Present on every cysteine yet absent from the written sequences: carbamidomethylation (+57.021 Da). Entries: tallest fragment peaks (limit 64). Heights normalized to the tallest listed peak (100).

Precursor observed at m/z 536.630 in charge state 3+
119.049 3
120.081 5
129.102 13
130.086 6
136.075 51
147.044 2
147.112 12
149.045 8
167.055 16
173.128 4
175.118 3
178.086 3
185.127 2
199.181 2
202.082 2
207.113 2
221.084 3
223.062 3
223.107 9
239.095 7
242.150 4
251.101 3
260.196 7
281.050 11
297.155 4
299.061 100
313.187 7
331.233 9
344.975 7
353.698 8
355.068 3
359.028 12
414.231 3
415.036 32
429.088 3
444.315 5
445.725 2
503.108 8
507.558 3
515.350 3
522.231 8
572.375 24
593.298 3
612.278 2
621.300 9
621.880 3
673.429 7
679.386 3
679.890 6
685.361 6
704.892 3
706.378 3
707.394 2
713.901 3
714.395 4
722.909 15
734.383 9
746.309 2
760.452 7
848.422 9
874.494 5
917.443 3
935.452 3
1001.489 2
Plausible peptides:
1. YSDRVLNSTGALALK [99%]
Formula: C70H118N20O23; Bond coverage: 14 of 14; Taxon: Bacillus atrophaeus; Residues the ladder does not order: none
What each peak is:
119.049 3 ?
120.081 5 ?
129.102 13 y(1)-H2O
130.086 6 y(1)-NH3
136.075 51 immonium Y
147.044 2 ?
147.112 12 y(1)
149.045 8 ?
167.055 16 ?
173.128 4 ?
175.118 3 ?
178.086 3 ?
185.127 2 internal-AL
199.181 2 ?
202.082 2 internal-NS
207.113 2 ?
221.084 3 ?
223.062 3 ?
223.107 9 a(2)
239.095 7 ?
242.150 4 internal-GAL
251.101 3 b(2)
260.196 7 y(2)
281.050 11 ?
297.155 4 ?
299.061 100 ?
313.187 7 internal-GALA
331.233 9 y(3)
344.975 7 ?
353.698 8 ?
355.068 3 ?
359.028 12 ?
414.231 3 internal-VLNS
415.036 32 ?
429.088 3 ?
444.315 5 y(4)
445.725 2 ?
503.108 8 ?
507.558 3 ?
515.350 3 y(5)
522.231 8 b(4)
572.375 24 y(6)
593.298 3 a(5)
612.278 2 ?
621.300 9 b(5)
621.880 3 y(12) 2+
673.429 7 y(7)
679.386 3 y(13) 2+
679.890 6 ?
685.361 6 ?
704.892 3 ?
706.378 3 ?
707.394 2 ?
713.901 3 y(14)-H2O 2+
714.395 4 y(14)-NH3 2+
722.909 15 y(14) 2+
734.383 9 b(6)
746.309 2 ?
760.452 7 y(8)
848.422 9 b(7)
874.494 5 y(9)
917.443 3 b(8)-H2O
935.452 3 b(8)
1001.489 2 ?

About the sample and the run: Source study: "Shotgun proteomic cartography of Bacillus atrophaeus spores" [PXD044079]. Species sampled: Bacillus atrophaeus ATCC 9372. Recorded for this sample: strain: ATCC 9372; material: spores; extract: SDS-PAGE single band, trypsin digest. The protease used was trypsin. Spectra were acquired on Q Exactive HF.